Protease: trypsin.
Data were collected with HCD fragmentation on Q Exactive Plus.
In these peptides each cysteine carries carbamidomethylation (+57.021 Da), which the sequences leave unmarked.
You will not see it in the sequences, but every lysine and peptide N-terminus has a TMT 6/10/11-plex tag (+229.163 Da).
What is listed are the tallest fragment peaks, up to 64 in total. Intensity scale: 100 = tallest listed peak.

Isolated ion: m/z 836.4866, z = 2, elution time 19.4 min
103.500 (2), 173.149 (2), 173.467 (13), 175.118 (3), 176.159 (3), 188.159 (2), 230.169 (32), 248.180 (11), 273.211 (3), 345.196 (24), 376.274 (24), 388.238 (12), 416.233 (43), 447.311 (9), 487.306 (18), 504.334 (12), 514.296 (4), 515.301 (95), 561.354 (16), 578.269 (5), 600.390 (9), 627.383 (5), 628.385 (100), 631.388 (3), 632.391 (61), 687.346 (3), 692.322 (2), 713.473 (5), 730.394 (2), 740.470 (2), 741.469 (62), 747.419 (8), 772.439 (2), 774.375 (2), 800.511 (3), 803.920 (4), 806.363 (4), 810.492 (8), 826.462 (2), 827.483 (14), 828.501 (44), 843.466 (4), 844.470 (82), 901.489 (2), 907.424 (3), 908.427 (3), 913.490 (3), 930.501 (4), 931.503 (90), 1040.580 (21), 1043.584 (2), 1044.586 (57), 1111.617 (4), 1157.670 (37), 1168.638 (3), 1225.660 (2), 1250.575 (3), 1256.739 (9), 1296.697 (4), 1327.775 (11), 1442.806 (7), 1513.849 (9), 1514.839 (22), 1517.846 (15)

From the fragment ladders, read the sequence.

Precursor (2+) at m/z 836.4866: neutral mass 1670.959 Da.

Stepping through the y ions from the C-terminus, beginning from water plus a proton (19.018):
y1 376.274: +357.256 = K(+229.16)
y2 447.311: +71.037 = A
y3 504.334: +57.023 = G
y4 561.354: +57.020 = G
y5 632.391: +71.037 = A
y6 747.419: +115.028 = D
y7 844.470: +97.051 = P
y8 931.503: +87.033 = S
y9 1044.586: +113.083 = L/I
y10 1157.670: +113.084 = L/I
y11 1256.739: +99.069 = V
y12 1327.775: +71.036 = A
From: last y ion; to: whole peptide (MH+); difference: 344.19 = D with the terminal +229.16

b ions read from the N-terminal end; the starting point is a proton (1.007):
b1 345.196: +344.189 = D with the terminal +229.16
b2 416.233: +71.037 = A
b3 515.301: +99.068 = V
b4 628.385: +113.084 = L/I
b5 741.469: +113.084 = L/I
b6 828.501: +87.032 = S
b8 1040.580: +212.079 = a gap, perhaps D + P
b9 1111.617: +71.037 = A
b10 1168.638: +57.021 = G
b11 1225.660: +57.022 = G
b12 1296.697: +71.037 = A
From the last b ion to the whole peptide (MH+ - H2O): 357.26 = K(+229.16)

The matched peptide is DAVIISPDAGGAK, calculated mass 1670.961 Da. The masses do not tell L from I, so that choice is not read from the ladders.

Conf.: firm
Fragment assignments:
* 628.385 = b4
* 515.301 = b3
* 931.503 = y8
* 844.470 = y7
* 741.469 = b5
* 632.391 = y5
* 1044.586 = y9
* 828.501 = b6
* 416.233 = b2
* 1157.670 = y10
* 230.169 = whole tag
* 345.196 = b1
* 376.274 = y1
* 1040.580 = b8
* 487.306 = a3
* 561.354 = y4
* 827.483 = prec-H2O++
* 388.238 = a2
* 504.334 = y3
* 1327.775 = y12
* 600.390 = a4
* 447.311 = y2
* 1256.739 = y11
* 747.419 = y6
* 810.492 = b6-H2O
* 713.473 = a5
* 1296.697 = b12
* 1111.617 = b9
* 800.511 = a6
* 913.490 = y8-H2O
* 1168.638 = b10
* 1225.660 = b11
* 826.462 = y7-H2O
* 730.394 = y6-NH3